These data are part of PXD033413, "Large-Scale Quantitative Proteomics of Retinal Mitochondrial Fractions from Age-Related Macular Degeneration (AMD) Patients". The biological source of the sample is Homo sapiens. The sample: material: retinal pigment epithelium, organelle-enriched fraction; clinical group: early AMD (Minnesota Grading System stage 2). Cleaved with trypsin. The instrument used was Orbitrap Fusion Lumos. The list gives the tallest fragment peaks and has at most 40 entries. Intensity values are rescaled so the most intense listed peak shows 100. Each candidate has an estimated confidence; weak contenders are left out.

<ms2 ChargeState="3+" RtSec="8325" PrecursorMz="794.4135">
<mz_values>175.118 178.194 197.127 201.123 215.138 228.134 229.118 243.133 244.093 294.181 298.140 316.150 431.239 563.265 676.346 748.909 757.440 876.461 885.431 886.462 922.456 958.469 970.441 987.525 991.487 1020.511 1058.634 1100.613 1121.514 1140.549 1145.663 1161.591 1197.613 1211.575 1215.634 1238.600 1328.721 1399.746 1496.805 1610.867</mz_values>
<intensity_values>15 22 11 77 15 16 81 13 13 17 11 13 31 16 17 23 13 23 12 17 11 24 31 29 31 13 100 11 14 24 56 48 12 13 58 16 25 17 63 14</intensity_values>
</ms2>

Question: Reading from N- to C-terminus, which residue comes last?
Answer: K, lysine.

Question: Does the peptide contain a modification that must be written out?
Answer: Yes. Present: formylation on S12.

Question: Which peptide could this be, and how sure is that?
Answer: VELSDVQNPAIS[Formyl]ITENVLHFK, probability 0.90

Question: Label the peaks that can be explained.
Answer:
mz,ion
197.127,internal IT-H2O
201.123,a2+
215.138,internal IT
228.134,internal VQ
229.118,b2+
243.133,internal EL
244.093,internal EN
294.181,y2+
298.140,internal LSD-H2O
316.150,internal LSD
431.239,y3+
748.909,y13++
757.440,y6+
885.431,b8+
987.525,y8+
1100.613,y9+
1215.634,y10+
1328.721,y11+
1399.746,y12+
1496.805,y13+